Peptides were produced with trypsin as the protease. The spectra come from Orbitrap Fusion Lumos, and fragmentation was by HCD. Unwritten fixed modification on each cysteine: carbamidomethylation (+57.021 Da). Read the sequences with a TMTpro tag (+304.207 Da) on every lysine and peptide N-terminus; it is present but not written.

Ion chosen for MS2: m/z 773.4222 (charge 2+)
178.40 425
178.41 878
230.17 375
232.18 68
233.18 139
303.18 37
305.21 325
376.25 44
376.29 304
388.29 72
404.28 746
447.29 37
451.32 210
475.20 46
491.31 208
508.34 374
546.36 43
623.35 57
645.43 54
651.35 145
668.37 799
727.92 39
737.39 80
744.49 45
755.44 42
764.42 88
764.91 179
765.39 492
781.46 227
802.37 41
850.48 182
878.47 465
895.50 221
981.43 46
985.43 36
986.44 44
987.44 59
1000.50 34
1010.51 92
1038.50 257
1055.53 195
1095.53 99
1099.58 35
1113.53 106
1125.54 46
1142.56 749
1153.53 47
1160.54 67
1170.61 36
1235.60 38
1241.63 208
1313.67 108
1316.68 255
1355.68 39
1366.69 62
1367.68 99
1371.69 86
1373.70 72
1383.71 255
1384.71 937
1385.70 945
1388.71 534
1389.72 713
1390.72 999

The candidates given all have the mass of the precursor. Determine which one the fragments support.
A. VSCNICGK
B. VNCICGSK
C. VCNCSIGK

VSCNICGK, candidate A. How many b and y ions match? 14 for A, 4 for B and 6 for C.

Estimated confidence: 0.99
Assigned peaks: y1 = 451.32, y2 = 508.34, y3 = 668.37, y4 = 781.46, y5 = 895.50, y6 = 1055.53, y7 = 1142.56, b1 = 404.28, b2 = 491.31, b3 = 651.35, b4 = 765.39, b5 = 878.47, b6 = 1038.50, b7 = 1095.53, y7-NH3 = 1125.54, a1 = 376.29, a3 = 623.35, a4 = 737.39, a5 = 850.48, a6 = 1010.51, prec-H2O 2+ = 764.42, prec-NH3 2+ = 764.91, int. SCNI = 475.20, cleaved tag = 305.21